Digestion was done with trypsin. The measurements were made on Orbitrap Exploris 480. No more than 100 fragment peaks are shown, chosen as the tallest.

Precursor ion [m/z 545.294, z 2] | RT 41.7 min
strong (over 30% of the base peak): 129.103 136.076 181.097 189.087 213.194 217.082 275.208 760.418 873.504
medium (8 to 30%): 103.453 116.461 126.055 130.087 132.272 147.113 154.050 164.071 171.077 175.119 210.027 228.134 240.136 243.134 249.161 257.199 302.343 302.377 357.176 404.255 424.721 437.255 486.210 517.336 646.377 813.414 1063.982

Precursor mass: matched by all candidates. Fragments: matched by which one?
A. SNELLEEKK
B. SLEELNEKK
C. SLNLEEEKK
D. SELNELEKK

Answer: D, SELNELEKK. Compare the matched b and y ions: 4 for A, 4 for B, 3 for C and 9 for D.

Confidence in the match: 0.99
Assigned peaks: b2 at 217.082 | a2 at 189.087 | y7 at 873.504 | y6 at 760.418 | y2 at 275.208 | y1-H2O at 129.103 | int ELN at 357.176 | y1 at 147.113 | y5 at 646.377 | y7²⁺ at 437.255 | y4 at 517.336 | y3 at 404.255 | int LN at 228.134 | y2-H2O at 257.199 | int EL at 243.134 | y1-NH3 at 130.087